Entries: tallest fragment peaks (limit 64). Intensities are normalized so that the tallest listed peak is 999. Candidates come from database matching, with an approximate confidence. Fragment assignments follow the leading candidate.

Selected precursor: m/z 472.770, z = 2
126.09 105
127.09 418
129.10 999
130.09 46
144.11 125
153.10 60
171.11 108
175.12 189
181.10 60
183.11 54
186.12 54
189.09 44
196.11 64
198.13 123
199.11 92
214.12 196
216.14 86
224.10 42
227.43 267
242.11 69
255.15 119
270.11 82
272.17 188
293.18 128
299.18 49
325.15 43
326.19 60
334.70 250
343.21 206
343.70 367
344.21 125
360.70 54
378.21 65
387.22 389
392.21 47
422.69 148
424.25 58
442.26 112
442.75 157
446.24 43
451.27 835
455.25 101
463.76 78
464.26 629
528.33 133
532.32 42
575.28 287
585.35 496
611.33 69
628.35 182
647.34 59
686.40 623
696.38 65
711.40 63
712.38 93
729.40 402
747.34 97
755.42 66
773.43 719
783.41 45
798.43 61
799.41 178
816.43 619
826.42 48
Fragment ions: -
Best candidate: no reliable match
Observed mass: 943.525 Da

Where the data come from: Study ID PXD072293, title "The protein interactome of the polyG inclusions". The sample was taken from Homo sapiens. The study identifies proteins associated with polyG intranuclear inclusions, relevant to neuronal intranuclear inclusion disease. HEK293T cells expressing nuclear-localized polyG–EGFP were lysed and the inclusions were purified by differential centrifugation and high-salt and sarcosyl washes, then analysed by proteomics. The sample: strain: HEK293T; material: cells; genotype: nuclear polyG-EGFP overexpression; treatment: transfection with polyG-EGFP plasmid; time: 48 hours post transfection; extract: purified sarcosyl-insoluble inclusion fraction. Protein cleavage by trypsin. MS instrument: timsTOF Pro | fragmentation: HCD.